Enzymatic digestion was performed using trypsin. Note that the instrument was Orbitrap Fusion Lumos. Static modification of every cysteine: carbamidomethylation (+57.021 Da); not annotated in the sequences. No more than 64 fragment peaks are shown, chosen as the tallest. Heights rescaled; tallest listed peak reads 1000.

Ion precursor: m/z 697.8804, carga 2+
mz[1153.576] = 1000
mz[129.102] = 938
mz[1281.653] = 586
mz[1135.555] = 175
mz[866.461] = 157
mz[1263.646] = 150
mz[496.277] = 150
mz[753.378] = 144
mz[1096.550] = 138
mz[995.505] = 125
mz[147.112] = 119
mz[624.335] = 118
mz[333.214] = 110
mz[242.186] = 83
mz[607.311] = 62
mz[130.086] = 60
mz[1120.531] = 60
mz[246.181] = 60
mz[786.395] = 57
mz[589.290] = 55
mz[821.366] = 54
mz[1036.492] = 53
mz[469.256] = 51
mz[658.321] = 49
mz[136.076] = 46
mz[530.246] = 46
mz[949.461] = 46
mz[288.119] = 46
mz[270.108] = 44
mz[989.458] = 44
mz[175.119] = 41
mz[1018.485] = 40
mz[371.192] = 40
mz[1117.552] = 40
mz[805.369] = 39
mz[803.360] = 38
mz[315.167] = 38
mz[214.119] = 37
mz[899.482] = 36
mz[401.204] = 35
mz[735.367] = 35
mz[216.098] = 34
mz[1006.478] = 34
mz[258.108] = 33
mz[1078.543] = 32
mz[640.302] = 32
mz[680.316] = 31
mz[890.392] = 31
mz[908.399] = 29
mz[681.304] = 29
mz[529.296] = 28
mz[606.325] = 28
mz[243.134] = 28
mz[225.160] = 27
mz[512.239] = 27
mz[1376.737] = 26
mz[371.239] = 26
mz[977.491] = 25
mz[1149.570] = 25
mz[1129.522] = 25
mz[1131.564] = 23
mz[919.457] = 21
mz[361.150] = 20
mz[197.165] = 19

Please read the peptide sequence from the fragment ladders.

A precursor at m/z 697.8804 with charge 2+ means a neutral mass of 1393.746 Da.

y ladder (C-terminus first), start = water + proton (19.018):
y1 147.112: +128.094 = K
y2 246.181: +99.069 = V
y3 333.214: +87.033 = S
y4 496.277: +163.063 = Y
y5 624.335: +128.058 = Q
y6 753.378: +129.043 = E
y7 866.461: +113.083 = L/I
y8 995.505: +129.044 = E
y9 1096.550: +101.045 = T
y10 1153.576: +57.026 = G
Last y ion to MH+: 241.18 = possibly K + L/I

The b ions, taken from the N-terminus, build up from a proton (1.007):
b2 242.186: +241.179 = possibly K + L/I
b? 529.296: +287.110 = possibly T + W
b? 899.482: +370.186 = a gap, not read here
b? 1149.570: +250.088 = possibly S + Y
Difference between MH+ less water and the last b ion: 227.17 = possibly K + V

Partial sequence: [241.179]GTELEQYSVK. Mass does not tell L from I, so L stands for either.

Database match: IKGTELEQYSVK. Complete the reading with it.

The gap of 241.179 is IK, calculated 241.179.
The whole peptide comes to 1393.745 Da, against 1393.746 measured.

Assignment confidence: secure
Labelled peaks:
y1	147.112
y2	246.181
y3	333.214
y4	496.277
y5	624.335
y6	753.378
y7	866.461
y8	995.505
y9	1096.550
y10	1153.576
b2	242.186
b5	529.296
b8	899.482
b10	1149.570
y1-H2O	129.102
y1-NH3	130.086
y5-H2O	606.325
y5-NH3	607.311
y6-H2O	735.367
y8-H2O	977.491
y9-H2O	1078.543
y10-H2O	1135.555
y11-H2O	1263.646
b2-NH3	225.160
b10-H2O	1131.564
int(EL)	243.134
int(EQ)	258.108
int(GTE-H2O)	270.108
int(GTE)	288.119
int(LEQ)	371.192
int(GTEL)	401.204
imm Y	136.076